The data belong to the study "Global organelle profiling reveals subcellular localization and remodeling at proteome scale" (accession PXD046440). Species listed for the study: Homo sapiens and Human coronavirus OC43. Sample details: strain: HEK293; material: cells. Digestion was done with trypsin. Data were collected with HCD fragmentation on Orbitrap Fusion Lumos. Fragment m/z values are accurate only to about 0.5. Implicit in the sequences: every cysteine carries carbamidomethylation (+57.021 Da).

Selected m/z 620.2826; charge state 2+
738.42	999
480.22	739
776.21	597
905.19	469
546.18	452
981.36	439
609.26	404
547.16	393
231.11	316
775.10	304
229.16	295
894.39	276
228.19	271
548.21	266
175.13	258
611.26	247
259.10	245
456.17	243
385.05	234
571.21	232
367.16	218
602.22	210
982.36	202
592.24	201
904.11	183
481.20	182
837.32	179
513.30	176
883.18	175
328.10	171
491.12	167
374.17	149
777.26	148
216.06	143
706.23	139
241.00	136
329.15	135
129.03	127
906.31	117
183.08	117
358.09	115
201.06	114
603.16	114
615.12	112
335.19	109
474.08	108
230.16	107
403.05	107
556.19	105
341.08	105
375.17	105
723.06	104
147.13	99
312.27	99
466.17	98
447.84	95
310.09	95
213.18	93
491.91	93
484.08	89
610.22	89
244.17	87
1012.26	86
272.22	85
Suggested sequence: EESGVEEPAHR
Certainty: firm
Molecular formula: C50H78N16O21
Theoretical neutral mass: 1238.5527 Da
Precursor error: -1.7 ppm
Intensity explained: 43%
From protein: Phosphatidylinositol-3,5-bisphosphate 3-phosphatase MTMR3 (MTMR3, Q13615)
Residues: 699-709
Taxon: Homo sapiens
Peak labels:
738.42	999 [y6]
480.22	739 [y4]
776.21	597 [unknown]
905.19	469 [unknown]
546.18	452 [unknown]
981.36	439 [y9]
609.26	404 [y5]
547.16	393 [unknown]
231.11	316 [a2]
775.10	304 [unknown]
229.16	295 [unknown]
894.39	276 [y8]
228.19	271 [unknown]
548.21	266 [unknown]
175.13	258 [y1]
611.26	247 [precursor-H2O 2+]
259.10	245 [b2]
456.17	243 [unknown]
385.05	234 [b4-H2O]
571.21	232 [unknown]
367.16	218 [unknown]
602.22	210 [unknown]
982.36	202 [y9 isotope]
592.24	201 [y5-NH3]
904.11	183 [unknown]
481.20	182 [y4 isotope]
837.32	179 [y7]
513.30	176 [unknown]
883.18	175 [unknown]
328.10	171 [b3-H2O]
491.12	167 [unknown]
374.17	149 [unknown]
777.26	148 [unknown]
216.06	143 [unknown]
706.23	139 [unknown]
241.00	136 [b2-H2O]
329.15	135 [unknown]
129.03	127 [unknown]
906.31	117 [unknown]
183.08	117 [unknown]
358.09	115 [unknown]
201.06	114 [unknown]
603.16	114 [unknown]
615.12	112 [unknown]
335.19	109 [unknown]
474.08	108 [unknown]
230.16	107 [unknown]
403.05	107 [b4]
556.19	105 [unknown]
341.08	105 [unknown]
375.17	105 [unknown]
723.06	104 [unknown]
147.13	99 [unknown]
312.27	99 [y2]
466.17	98 [unknown]
447.84	95 [y8 2+]
310.09	95 [unknown]
213.18	93 [unknown]
491.91	93 [unknown]
484.08	89 [b5-H2O]
610.22	89 [y5 isotope]
244.17	87 [unknown]
1012.26	86 [unknown]
272.22	85 [unknown]